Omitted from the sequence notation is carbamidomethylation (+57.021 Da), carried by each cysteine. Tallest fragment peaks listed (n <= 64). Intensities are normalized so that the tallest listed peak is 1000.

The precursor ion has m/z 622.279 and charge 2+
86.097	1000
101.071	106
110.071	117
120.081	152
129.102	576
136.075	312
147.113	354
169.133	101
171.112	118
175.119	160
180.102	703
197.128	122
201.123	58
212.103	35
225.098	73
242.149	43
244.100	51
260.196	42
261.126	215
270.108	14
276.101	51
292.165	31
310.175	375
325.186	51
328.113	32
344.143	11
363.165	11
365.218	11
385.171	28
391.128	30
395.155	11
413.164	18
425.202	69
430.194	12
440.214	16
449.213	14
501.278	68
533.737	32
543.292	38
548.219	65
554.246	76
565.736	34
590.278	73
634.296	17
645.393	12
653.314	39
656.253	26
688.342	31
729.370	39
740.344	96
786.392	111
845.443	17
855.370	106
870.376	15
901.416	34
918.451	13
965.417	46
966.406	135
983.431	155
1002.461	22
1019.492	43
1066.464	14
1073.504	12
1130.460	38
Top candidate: IM(+15.99)QDSVEDYK [99%]
Modifications: oxidation on M2 | Chemical formula: C52H82N12O21S | Monoisotopic mass: 1242.5438 Da | From protein: KRT4 protein (KRT4, A4IFP2) | Species: Bos taurus | Observed mass: 1242.543 Da | Order not shown by the fragments: none
Assigned peaks: imm(L/I) 86.10; imm(Q) 101.07; y1-H2O 129.10; imm(Y) 136.08; y1 147.11; b2-CH4SO 197.13; b2 261.13; int. M(+15.99)Q 276.10; y2-H2O 292.17; y2 310.18; b3-CH4SO 325.19; int. VED 344.14; int. M(+15.99)QD 391.13; y3 425.20; int. QDSV 430.19; b4-CH4SO 440.21; y9-CH4SO 2+ 533.74; y4 554.25; y9 2+ 565.74; parent-CH4SO 2+ 590.28; y5 653.31; y6 740.34; y7 855.37; y8-H2O 965.42; y8-NH3 966.41; y8 983.43; y9-CH4SO 1066.46; y9 1130.46

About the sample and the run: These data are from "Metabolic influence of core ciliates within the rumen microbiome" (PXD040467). Sample: Bos taurus. Rumen fluid bead-beaten in SDS/DTT lysis buffer, brief SDS-PAGE clean-up, in-gel reduction, alkylation and trypsin digestion, C18 ZipTip; nano-LC-MS/MS on Q Exactive HF, label-free quantification (FragPipe/IonQuant). Conditions of this sample: material: rumen fluid; extract: SDS lysate, in-gel tryptic digest. Proteins were subjected to digestion with trypsin. The instrument in this experiment was Q Exactive HF.